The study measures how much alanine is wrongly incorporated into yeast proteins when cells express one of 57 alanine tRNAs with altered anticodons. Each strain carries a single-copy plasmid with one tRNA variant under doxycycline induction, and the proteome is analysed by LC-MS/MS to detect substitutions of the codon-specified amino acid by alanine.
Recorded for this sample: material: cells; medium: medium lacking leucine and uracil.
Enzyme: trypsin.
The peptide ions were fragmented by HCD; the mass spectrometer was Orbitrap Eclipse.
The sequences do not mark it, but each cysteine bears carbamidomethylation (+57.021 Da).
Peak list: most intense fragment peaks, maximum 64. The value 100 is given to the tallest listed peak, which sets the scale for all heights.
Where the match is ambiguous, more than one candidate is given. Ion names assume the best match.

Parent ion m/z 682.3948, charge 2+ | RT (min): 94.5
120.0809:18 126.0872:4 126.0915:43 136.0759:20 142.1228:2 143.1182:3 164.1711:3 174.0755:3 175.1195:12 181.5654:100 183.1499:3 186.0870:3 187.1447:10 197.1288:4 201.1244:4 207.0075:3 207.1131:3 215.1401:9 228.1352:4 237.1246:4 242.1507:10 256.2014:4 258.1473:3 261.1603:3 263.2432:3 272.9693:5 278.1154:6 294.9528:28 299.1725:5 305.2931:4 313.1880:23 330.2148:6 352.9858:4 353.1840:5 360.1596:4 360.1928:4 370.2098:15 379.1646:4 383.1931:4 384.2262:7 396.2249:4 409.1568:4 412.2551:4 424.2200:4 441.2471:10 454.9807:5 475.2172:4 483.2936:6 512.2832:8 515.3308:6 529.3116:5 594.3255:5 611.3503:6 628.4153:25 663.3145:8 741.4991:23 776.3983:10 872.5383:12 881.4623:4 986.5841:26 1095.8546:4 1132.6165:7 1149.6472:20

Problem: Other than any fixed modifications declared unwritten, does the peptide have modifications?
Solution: None to report.

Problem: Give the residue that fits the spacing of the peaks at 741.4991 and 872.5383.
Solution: Gap of 131.0392 observed, consistent with residue mass 131.0405 for methionine (M).

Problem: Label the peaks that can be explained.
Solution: 175.1195 y1, 515.3308 y4, 628.4153 y5, 741.4991 y6, 872.5383 y7, 986.5841 y8, 1149.6472 y9, 215.1401 b2, 1132.6165 y9-NH3, 197.1288 b2-H2O, 360.1928 b3-H2O, 475.2172 b4-NH3, 187.1447 a2, 379.1646 int. TYN, 409.1568 int. YNM, 136.0759 imm. Y

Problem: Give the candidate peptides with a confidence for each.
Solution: LTYNMILNLLR (99%)

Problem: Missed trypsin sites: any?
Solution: No site was missed.